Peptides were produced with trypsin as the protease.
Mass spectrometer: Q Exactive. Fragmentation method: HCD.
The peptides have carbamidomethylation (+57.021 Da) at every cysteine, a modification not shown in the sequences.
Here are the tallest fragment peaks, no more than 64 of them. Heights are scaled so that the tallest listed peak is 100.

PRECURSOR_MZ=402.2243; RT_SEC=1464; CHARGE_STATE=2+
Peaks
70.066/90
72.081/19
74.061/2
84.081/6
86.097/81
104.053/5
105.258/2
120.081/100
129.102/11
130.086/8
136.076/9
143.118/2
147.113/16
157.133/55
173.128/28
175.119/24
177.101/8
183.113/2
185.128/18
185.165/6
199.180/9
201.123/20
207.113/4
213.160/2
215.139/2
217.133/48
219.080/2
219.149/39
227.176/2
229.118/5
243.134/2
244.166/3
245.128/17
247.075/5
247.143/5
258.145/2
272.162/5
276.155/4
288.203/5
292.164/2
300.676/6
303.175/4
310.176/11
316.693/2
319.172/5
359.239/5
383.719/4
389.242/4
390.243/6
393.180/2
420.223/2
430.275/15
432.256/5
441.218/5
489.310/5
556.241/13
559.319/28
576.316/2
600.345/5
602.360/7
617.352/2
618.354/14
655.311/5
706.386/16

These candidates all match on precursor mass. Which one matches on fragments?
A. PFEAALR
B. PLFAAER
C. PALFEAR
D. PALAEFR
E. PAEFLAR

(A)
Count of matched b and y ions: 7 for A, 2 for B, 2 for C, 2 for D and 3 for E.

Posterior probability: 99%
What each peak is:
| m/z | ion |
|---|---|
| 120.081 | immonium F |
| 70.066 | immonium P |
| 86.097 | immonium L/I |
| 157.133 | internal AL-28 |
| 217.133 | a2 |
| 559.319 | y5 |
| 175.119 | y1 |
| 185.128 | internal AL |
| 245.128 | b2 |
| 706.386 | y6 |
| 430.275 | y4 |
| 288.203 | y2 |
| 359.239 | y3 |